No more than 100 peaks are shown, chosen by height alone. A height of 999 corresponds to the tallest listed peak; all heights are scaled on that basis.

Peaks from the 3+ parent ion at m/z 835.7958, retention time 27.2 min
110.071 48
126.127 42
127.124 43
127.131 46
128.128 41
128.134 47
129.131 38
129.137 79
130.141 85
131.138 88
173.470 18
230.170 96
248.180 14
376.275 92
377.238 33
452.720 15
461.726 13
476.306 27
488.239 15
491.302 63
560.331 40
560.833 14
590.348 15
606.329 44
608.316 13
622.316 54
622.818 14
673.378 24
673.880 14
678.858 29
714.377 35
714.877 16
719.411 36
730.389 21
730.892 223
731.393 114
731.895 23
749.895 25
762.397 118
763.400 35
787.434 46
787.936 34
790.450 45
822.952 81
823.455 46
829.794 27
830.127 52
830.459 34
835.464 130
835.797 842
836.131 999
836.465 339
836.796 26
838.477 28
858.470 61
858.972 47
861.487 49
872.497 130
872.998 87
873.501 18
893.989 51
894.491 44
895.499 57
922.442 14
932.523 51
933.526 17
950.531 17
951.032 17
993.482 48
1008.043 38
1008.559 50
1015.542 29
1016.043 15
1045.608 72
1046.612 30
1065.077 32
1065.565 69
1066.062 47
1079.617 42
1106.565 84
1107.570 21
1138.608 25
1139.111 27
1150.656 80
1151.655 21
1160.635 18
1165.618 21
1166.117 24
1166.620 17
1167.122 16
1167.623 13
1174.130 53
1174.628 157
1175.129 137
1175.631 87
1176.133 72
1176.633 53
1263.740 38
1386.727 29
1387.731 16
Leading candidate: (tmt)-FVNGDK(tmt)PEDIAAAIDDK(tmt) (near certain, 99%)
Calculated monoisotopic mass: 2504.3731 Da
Precursor error: -3.0 ppm
Matched intensity: 76%
Backbone bonds with an ion: 14 of 16
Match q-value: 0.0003
Observed mass: 2504.366 Da
Order taken from the database: G4-D5, P7-E8
Labelled peaks: 376.275 [y1] | 491.302 [y2] | 606.329 [y3] | 719.411 [y4] | 790.450 [y5] | 861.487 [y6] | 932.523 [y7] | 1045.608 [y8] | 1160.635 [y9] | 1386.727 [y11] | 872.497 [y12²⁺] | 1015.542 [y15²⁺] | 1065.077 [y16²⁺] | 377.238 [b1] | 476.306 [b2] | 590.348 [b3] | 762.397 [b5] | 560.331 [b6²⁺] | 673.378 [b8²⁺] | 730.892 [b9²⁺] | 787.434 [b10²⁺] | 822.952 [b11²⁺] | 858.470 [b12²⁺] | 893.989 [b13²⁺] | 950.531 [b14²⁺] | 1008.043 [b15²⁺] | 1065.565 [b16²⁺] | 829.794 [parent-H2O³⁺] | 830.127 [parent-NH3³⁺] | 835.797 [parent³⁺] | 230.170 [whole tag] | 126.127 [reporter ion] | 127.124 [reporter ion] | 127.131 [reporter ion] | 128.128 [reporter ion] | 128.134 [reporter ion] | 129.131 [reporter ion] | 129.137 [reporter ion] | 130.141 [reporter ion] | 131.138 [reporter ion] | 560.833 [b6²⁺ M+1] | 673.880 [b8²⁺ M+1] | 731.393 [b9²⁺ M+1] | 731.895 [b9²⁺ M+2] | 763.400 [b5 M+1] | 787.936 [b10²⁺ M+1] | 823.455 [b11²⁺ M+1] | 830.459 [parent-NH3³⁺ M+1] | 836.131 [parent³⁺ M+1] | 836.465 [parent³⁺ M+2] | 836.796 [parent³⁺ M+3] | 858.972 [b12²⁺ M+1] | 872.998 [y12²⁺ M+1] | 873.501 [y12²⁺ M+2] | 894.491 [b13²⁺ M+1] | 933.526 [y7 M+1] | 951.032 [b14²⁺ M+1] | 1016.043 [y15²⁺ M+1] | 1046.612 [y8 M+1] | 1066.062 [b16²⁺ M+1] | 1387.731 [y11 M+1]

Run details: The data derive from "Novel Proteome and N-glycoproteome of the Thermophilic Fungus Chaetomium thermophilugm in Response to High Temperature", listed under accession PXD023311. Derived from Thermochaetoides thermophila. The sample: strain: CGMCC 3.17990; material: mycelium; medium: CCM medium; time: 3 days growth; temperature: 30, 50 and 55 °C mixed in one TMT set; fraction: 11. Protease: trypsin. Spectra from Q Exactive Plus, fragmentation method HCD.